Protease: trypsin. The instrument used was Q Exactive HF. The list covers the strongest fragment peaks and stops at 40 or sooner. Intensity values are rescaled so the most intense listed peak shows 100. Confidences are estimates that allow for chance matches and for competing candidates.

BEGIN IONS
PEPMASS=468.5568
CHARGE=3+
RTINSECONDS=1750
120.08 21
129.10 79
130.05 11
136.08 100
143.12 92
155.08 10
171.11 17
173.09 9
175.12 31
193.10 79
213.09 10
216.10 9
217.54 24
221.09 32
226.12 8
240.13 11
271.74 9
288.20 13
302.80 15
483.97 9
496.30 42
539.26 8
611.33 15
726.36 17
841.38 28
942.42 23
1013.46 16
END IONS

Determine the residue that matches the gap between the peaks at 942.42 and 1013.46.
The residue matching the gap of 71.04 is alanine (A), residue mass 71.04.

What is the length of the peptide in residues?
The peptide has 13 residues.

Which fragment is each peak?
136.08 Y immonium
143.12 a2
155.08 int(AT-H2O)
171.11 b2
173.09 int(AT)
175.12 y1
193.10 int(GY-CO)
221.09 int(GY)
288.20 y2
496.30 y4
611.33 y5
726.36 y6
841.38 y7
942.42 y8
1013.46 y9

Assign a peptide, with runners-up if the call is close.
* AVGYATDDDAHIR | 0.99